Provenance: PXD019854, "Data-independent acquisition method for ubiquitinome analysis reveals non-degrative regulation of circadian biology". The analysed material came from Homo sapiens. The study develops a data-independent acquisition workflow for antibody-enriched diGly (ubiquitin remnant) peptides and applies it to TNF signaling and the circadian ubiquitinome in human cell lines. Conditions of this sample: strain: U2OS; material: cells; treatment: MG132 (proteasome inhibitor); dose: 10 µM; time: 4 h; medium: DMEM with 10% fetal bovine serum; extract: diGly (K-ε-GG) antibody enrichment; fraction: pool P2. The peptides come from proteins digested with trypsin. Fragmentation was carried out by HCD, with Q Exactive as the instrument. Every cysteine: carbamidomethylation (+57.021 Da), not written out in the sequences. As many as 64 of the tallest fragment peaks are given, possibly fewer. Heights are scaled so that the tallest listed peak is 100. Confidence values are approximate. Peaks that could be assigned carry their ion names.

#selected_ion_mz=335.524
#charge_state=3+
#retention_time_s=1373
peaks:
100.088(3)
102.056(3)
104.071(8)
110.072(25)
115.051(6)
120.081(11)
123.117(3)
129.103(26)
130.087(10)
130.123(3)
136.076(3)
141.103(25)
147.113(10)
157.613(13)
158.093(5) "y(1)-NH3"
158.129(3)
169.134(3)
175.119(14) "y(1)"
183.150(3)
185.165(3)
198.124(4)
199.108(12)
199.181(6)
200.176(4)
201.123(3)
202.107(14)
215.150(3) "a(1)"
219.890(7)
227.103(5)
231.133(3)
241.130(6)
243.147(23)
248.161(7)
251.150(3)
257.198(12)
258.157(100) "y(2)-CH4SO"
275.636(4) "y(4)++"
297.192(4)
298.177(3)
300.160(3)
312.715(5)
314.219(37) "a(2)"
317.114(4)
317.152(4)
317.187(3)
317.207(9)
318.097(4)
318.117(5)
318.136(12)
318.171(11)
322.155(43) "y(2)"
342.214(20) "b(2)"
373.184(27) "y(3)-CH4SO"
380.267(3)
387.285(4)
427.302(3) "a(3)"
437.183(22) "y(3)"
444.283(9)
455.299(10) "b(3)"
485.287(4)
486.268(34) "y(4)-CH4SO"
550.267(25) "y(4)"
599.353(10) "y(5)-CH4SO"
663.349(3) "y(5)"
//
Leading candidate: K[+114.0429]VILDM[+15.9949]R (very strong)
PTMs: a diglycine remnant of ubiquitin on K1 and oxidation on M6 | Monoisotopic mass: 1003.5485 Da | Matched intensity: 50% | Taxon: Homo sapiens | Observed mass: 1003.550 Da